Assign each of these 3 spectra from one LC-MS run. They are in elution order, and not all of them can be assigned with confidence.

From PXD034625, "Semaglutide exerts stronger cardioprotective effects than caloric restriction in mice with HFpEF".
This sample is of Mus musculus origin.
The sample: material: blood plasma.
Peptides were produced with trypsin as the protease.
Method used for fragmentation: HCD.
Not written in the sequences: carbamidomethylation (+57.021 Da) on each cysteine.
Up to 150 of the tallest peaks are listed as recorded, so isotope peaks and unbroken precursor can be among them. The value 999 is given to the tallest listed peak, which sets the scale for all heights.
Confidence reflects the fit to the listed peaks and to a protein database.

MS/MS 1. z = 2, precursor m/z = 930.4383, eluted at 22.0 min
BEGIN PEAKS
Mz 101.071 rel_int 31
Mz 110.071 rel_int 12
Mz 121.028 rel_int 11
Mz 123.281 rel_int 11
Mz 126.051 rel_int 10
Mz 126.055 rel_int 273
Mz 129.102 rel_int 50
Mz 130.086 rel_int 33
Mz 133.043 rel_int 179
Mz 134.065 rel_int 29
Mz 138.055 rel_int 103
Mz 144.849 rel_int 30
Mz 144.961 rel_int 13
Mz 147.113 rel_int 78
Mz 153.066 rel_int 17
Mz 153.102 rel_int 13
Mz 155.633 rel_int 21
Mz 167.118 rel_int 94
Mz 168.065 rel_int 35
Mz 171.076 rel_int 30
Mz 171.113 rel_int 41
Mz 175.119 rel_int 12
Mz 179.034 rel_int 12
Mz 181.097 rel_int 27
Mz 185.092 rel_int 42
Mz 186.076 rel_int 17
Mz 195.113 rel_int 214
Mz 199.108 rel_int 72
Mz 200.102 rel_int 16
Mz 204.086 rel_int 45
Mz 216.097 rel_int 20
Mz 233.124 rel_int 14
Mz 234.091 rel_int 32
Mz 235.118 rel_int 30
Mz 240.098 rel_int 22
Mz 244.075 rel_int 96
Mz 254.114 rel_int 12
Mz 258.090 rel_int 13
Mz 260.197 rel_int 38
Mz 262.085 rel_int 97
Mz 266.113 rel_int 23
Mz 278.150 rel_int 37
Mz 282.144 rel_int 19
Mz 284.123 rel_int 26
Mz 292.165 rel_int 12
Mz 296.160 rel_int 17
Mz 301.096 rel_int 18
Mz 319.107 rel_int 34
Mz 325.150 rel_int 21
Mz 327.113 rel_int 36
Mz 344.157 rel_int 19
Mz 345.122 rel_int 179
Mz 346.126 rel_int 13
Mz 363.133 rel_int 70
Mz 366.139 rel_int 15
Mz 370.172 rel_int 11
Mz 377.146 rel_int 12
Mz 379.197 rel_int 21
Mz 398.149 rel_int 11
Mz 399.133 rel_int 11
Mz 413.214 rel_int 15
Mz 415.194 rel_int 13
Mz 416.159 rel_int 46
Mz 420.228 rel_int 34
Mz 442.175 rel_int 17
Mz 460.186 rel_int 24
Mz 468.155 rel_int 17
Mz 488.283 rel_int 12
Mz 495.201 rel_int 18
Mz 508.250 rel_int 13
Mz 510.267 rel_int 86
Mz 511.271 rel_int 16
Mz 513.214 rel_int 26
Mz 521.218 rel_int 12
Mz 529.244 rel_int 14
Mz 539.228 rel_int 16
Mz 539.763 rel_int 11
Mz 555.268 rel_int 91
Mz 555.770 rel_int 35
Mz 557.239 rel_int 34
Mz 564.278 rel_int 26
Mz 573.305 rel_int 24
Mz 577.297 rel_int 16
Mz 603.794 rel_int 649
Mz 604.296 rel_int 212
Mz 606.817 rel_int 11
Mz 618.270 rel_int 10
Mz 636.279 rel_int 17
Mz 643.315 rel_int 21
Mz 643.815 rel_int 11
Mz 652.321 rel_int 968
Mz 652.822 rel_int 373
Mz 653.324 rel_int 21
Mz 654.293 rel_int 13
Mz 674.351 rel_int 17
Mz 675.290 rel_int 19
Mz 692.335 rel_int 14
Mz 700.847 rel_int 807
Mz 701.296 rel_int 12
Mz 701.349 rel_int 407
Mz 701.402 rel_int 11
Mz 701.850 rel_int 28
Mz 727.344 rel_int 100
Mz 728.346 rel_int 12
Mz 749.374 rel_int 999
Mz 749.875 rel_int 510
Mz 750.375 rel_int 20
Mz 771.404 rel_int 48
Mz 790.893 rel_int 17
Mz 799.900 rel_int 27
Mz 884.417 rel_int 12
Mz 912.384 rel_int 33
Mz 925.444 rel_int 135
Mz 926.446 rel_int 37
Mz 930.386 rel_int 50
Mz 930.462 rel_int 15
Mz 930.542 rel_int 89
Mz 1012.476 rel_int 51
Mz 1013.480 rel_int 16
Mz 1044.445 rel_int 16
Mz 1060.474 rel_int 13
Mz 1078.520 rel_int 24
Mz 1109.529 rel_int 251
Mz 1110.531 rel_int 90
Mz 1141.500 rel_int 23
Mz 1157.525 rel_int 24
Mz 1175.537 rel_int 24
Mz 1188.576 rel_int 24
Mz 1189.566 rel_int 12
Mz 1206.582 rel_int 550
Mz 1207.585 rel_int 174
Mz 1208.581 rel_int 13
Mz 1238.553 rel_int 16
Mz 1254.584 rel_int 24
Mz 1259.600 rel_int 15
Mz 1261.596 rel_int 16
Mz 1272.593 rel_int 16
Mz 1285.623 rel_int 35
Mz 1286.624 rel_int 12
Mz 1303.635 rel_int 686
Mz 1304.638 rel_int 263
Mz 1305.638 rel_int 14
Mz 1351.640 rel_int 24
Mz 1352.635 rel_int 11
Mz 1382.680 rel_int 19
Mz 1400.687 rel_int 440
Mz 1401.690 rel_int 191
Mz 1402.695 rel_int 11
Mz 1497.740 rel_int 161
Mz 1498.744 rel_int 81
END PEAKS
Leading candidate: unidentified

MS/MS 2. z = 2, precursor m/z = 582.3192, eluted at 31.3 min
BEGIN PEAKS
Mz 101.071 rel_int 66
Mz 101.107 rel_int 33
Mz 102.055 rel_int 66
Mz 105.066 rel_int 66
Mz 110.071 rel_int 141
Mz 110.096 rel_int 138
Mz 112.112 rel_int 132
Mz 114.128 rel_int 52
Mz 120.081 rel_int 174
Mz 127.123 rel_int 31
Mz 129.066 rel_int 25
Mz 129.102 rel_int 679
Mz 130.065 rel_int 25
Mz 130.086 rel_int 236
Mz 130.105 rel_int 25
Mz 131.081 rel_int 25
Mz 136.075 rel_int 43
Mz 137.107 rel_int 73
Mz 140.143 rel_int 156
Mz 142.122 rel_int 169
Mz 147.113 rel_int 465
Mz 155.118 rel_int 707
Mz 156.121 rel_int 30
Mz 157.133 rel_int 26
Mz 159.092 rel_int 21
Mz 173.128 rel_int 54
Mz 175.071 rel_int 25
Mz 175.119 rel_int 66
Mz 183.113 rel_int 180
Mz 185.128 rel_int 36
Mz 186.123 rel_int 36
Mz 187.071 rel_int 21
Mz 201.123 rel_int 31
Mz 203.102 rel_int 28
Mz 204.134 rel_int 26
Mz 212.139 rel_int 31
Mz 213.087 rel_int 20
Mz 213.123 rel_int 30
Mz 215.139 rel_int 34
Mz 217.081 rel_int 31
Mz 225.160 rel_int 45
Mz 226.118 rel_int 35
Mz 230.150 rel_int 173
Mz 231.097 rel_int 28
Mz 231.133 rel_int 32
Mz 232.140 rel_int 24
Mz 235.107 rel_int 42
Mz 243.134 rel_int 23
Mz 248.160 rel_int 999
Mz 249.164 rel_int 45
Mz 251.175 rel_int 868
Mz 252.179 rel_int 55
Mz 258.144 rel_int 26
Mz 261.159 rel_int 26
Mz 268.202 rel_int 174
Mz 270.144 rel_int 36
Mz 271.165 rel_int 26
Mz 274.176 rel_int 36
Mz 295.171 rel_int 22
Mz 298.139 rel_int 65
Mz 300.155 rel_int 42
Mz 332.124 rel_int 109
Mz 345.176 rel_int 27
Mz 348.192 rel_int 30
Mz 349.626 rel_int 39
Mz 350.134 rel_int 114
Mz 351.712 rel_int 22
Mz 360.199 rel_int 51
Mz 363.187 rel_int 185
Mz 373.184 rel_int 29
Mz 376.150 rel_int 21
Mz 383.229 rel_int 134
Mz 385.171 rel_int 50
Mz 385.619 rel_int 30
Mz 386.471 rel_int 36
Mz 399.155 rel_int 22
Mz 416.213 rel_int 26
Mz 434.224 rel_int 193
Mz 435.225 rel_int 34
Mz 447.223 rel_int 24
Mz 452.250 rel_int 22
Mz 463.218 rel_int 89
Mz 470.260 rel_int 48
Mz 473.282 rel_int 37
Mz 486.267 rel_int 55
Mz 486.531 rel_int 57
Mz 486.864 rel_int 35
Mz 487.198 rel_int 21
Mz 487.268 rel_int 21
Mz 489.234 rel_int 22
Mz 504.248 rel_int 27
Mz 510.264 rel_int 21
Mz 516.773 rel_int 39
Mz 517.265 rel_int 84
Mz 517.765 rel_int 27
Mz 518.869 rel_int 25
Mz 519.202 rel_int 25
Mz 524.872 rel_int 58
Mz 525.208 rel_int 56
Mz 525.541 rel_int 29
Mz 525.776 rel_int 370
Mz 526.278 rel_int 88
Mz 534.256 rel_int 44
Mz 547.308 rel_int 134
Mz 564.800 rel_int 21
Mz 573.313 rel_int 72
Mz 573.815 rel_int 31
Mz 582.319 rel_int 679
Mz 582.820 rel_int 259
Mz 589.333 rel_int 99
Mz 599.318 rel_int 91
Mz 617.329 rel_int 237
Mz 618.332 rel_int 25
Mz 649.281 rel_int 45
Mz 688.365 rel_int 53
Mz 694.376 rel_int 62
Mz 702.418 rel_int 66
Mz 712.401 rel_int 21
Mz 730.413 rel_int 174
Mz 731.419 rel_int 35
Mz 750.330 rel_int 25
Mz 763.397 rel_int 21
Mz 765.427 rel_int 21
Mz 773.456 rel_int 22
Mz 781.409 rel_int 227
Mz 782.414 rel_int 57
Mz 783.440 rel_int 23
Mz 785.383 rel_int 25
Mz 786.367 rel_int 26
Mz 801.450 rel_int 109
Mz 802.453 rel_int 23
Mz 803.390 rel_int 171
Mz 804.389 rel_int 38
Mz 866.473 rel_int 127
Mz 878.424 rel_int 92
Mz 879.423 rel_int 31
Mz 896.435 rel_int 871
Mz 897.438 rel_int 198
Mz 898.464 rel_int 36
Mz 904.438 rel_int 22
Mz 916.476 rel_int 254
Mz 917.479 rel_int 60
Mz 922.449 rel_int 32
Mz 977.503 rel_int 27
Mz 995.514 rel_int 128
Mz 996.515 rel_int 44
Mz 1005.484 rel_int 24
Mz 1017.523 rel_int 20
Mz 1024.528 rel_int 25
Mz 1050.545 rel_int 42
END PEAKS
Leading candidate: not identified

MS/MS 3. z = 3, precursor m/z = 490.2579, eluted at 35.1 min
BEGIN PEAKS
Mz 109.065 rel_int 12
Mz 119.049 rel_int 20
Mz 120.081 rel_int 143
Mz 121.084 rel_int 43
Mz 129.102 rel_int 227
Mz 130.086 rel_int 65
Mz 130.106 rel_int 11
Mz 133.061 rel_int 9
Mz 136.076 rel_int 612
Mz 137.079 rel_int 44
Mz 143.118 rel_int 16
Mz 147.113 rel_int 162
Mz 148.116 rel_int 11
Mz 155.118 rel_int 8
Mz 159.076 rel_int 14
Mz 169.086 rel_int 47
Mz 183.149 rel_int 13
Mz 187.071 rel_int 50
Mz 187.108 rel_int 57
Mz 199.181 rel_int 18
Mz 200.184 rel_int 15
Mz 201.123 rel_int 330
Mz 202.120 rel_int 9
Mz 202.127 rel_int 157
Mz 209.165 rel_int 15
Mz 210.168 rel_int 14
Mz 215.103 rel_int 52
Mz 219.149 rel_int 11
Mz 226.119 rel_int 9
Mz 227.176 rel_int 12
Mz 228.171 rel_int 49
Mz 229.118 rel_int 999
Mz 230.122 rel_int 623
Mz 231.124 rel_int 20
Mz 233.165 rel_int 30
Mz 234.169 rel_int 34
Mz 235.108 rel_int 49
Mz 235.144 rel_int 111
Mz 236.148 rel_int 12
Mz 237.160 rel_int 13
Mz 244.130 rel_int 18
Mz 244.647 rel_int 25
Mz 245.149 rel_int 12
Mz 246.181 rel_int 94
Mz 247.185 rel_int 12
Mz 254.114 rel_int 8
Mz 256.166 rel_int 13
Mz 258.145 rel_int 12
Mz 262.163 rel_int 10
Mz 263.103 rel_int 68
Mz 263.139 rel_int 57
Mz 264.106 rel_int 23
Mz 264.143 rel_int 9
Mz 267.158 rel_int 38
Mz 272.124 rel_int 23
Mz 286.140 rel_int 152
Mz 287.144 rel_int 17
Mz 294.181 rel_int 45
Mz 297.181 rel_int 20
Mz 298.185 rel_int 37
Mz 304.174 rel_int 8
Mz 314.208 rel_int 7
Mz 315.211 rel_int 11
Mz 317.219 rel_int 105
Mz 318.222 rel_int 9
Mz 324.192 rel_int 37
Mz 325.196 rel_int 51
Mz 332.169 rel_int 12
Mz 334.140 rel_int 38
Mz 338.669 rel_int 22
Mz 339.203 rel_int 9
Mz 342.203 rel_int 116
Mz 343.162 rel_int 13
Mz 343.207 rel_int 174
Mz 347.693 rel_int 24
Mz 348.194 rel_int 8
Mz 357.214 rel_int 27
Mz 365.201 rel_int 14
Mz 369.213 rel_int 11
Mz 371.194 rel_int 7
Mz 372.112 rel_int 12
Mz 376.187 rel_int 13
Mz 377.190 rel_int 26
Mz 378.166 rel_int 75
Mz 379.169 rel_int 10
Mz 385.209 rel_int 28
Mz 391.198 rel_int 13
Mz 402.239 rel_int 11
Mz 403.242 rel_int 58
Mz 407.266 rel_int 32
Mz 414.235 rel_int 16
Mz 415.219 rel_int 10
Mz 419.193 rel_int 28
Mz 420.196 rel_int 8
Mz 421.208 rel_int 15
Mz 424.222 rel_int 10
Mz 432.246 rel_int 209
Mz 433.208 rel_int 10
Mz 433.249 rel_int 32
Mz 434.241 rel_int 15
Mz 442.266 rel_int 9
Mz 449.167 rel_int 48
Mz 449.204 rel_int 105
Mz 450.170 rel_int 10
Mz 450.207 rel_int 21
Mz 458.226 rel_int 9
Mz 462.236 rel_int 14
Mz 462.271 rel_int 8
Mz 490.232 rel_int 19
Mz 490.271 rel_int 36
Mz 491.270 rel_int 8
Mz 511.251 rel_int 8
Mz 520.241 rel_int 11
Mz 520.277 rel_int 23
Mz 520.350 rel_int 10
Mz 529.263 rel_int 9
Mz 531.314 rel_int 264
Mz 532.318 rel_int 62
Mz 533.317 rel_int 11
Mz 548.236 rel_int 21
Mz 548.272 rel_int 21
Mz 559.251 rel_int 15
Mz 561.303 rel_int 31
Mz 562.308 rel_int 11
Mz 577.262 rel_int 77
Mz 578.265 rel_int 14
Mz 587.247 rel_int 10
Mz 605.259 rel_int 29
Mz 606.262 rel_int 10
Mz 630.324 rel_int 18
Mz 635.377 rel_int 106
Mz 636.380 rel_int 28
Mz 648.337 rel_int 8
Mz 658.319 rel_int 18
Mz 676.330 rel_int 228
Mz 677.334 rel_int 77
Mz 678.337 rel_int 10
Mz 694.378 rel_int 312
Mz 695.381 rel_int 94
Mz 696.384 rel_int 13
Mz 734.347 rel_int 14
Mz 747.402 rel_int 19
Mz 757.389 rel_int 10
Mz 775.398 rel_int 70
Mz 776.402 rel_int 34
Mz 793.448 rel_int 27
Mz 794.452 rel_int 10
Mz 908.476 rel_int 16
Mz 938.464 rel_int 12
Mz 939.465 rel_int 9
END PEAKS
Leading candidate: VKDFAN(deam)VYVDAVK - 90%
Backbone bonds with an ion: 9 of 12
Annotated peaks: 120.081 is F immonium, 129.102 is y1-H2O, 130.086 is y1-NH3, 130.106 is y1-H2O isotope, 136.076 is Y immonium, 137.079 is Y immonium isotope, 147.113 is y1, 148.116 is y1 isotope, 228.171 is b2, 246.181 is y2, 247.185 is y2 isotope, 286.140 is int(AN(deam)V), 287.144 is int(AN(deam)V) isotope, 317.219 is y3, 318.222 is y3 isotope, 334.140 is int(DFA), 338.669 is b6 2+, 347.693 is y6 2+, 348.194 is y6 2+ isotope, 378.166 is int(N(deam)VY), 379.169 is int(N(deam)VY) isotope, 385.209 is int(VDAV), 391.198 is int(KDF), 414.235 is y4-H2O, 415.219 is y4-NH3, 432.246 is y4, 433.208 is int(FAN(deam)V), 433.249 is y4 isotope, 449.167 is int(DFAN(deam)), 449.204 is int(AN(deam)VY), 450.170 is int(DFAN(deam)) isotope, 450.207 is int(AN(deam)VY) isotope, 462.236 is int(KDFA), 531.314 is y5, 532.318 is y5 isotope, 533.317 is y5 2nd isotope, 561.303 is b5, 562.308 is b5 isotope, 648.337 is a6, 658.319 is b6-H2O, 676.330 is b6, 677.334 is b6 isotope, 678.337 is b6 2nd isotope, 694.378 is y6, 695.381 is y6 isotope, 696.384 is y6 2nd isotope, 747.402 is a7, 757.389 is b7-H2O, 775.398 is b7, 776.402 is b7 isotope, 793.448 is y7, 794.452 is y7 isotope, 908.476 is y8, 938.464 is b8, 939.465 is b8 isotope